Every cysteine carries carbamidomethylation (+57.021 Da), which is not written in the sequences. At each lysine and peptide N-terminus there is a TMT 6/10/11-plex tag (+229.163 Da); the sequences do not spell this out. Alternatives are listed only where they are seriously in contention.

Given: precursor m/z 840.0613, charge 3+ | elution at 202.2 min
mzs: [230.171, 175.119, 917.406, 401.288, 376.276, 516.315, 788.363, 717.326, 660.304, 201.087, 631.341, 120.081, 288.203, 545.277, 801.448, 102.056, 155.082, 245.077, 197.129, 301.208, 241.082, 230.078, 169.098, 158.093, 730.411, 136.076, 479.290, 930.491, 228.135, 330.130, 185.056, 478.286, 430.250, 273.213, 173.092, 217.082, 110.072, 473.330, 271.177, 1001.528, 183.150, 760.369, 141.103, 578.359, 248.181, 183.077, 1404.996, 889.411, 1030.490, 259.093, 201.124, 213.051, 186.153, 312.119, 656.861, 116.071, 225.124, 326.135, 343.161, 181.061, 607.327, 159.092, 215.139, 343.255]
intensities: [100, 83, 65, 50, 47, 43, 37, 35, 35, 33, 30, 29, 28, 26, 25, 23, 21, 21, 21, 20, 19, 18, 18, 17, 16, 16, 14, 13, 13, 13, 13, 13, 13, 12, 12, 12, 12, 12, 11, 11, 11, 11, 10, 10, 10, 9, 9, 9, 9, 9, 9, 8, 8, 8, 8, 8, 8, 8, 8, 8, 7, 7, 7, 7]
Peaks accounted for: 175.119 is y1 +R, 288.203 is y2 +L, 401.288 is y3 +L, 516.315 is y4 +D, 631.341 is y5 +D, 730.411 is y6 +V, 801.448 is y7 +A, 930.491 is y8 +E, 1001.528 is y9 +A, 301.208 is b1 +A, 430.250 is b2 +E, 545.277 is b3 +D, 660.304 is b4 +D, 717.326 is b5 +G, 788.363 is b6 +A, 917.406 is b7 +E, 1030.490 is b8 +L, 158.093 is y1-NH3, 271.177 is y2-NH3, 273.213 is a1, 760.369 is a6, 889.411 is a7, 173.092 is AE-CO internal, 183.077 is AE-H2O internal, 201.087 is AE internal, 217.082 is ED-CO internal, 228.135 is LN internal, 230.078 is ND internal, 241.082 is EE-H2O internal, 245.077 is ED internal, 259.093 is EE internal, 312.119 is EEA-H2O internal, 330.130 is EEA internal, 343.161 is LND internal, 102.056 is immonium E, 230.171 is cleaved tag
Best match: AEDDGAELNDEEAEAVDDLLR (very strong, 99%)
Modified residues: only the fixed ones
Elemental formula: C100[13C]4H165N26[15N]O45
Calculated mass: 2517.1557 Da
Precursor error: +2.5 ppm
Matched intensity: 72%
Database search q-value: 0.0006

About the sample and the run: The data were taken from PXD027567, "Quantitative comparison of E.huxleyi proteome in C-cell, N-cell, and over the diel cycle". The biological material was derived from Emiliania huxleyi. The protease used was trypsin. The peptide ions were fragmented by HCD; the mass spectrometer was Q Exactive HF.